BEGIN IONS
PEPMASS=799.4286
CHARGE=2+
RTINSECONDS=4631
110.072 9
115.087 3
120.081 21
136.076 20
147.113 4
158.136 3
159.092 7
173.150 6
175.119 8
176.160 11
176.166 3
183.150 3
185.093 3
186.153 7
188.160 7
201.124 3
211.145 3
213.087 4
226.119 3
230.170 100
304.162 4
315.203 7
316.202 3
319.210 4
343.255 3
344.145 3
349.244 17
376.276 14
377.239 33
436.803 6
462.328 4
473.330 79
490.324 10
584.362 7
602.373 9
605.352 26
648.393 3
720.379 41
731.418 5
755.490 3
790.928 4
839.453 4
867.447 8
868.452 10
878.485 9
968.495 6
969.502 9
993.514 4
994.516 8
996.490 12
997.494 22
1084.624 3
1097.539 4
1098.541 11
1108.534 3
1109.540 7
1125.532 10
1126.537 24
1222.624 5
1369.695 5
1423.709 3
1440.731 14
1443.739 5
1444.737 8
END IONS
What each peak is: 120.08 immonium F, 230.17 whole tag, 344.15 LDD internal, 349.24 a1, 376.28 y1, 377.24 b1, 462.33 a2, 473.33 y2, 490.32 b2, 584.36 y3-H2O, 602.37 y3, 605.35 b3, 720.38 b4, 731.42 y4, 839.45 a5, 867.45 b5, 878.49 y5, 968.50 a6, 993.51 y6, 996.49 b6, 1097.54 a7, 1108.53 y7, 1125.53 b7
Putative peptide: (tmt)-FLDDFEEPK(tmt), 0.99
Monoisotopic mass: 1596.8441 Da | Mass error: -0.9 ppm | Share of listed intensity explained: 61% | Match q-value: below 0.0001 | Measured neutral mass: 1596.843 Da | Residues whose order the peaks leave open: none

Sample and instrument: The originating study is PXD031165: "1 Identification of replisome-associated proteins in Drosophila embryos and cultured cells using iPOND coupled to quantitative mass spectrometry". The sample was sourced from Drosophila melanogaster. The sample: extract: iPOND streptavidin pull-down of EdU-labelled nascent chromatin; multiplexed conditions: EdU pulse and thymidine chase replicates. Digest: trypsin. For these spectra the fragmentation method was HCD.